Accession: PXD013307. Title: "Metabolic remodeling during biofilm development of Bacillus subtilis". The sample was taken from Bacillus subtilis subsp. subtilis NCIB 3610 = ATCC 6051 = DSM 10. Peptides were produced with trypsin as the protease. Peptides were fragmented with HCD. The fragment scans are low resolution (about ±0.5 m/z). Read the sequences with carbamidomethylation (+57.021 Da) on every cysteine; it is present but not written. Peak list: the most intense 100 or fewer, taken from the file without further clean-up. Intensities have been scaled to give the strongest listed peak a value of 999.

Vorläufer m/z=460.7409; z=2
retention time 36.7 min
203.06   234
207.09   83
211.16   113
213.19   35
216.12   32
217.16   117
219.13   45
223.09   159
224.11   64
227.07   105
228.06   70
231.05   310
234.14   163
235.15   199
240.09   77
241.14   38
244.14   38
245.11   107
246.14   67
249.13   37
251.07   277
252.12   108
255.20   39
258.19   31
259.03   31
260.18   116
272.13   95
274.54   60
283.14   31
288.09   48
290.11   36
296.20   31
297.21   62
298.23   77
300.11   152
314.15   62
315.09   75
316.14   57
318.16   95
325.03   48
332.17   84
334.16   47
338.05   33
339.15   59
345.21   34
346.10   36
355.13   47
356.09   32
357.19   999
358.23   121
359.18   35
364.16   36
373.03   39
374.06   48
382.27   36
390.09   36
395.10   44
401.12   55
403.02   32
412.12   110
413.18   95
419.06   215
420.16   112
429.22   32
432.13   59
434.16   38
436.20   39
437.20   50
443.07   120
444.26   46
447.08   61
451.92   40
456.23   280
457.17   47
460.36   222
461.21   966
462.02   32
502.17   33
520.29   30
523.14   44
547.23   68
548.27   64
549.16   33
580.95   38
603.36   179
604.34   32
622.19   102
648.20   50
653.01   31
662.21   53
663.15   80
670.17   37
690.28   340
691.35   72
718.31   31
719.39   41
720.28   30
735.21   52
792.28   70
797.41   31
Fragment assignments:
| m/z | ion |
|---|---|
| 260.18 | y2 |
| 357.19 | y3 |
| 456.23 | y4 |
| 603.36 | y5 |
| 690.28 | y6 |
| 231.05 | b2 |
| 318.16 | b3 |
| 300.11 | b3-H2O |
| 447.08 | b4-H2O |
| 203.06 | a2 |
| 290.11 | a3 |
| 358.23 | y3 isotope |
| 457.17 | y4 isotope |
| 604.34 | y5 isotope |
| 691.35 | y6 isotope |
Proposed peptide: DDSFVPLK
Match probability: 0.99
Modifications: none
Chemical formula: C42H65N9O14
Calculated monoisotopic mass: 919.4651 Da
Taxon: Bacillus subtilis
Precursor neutral mass: 919.467 Da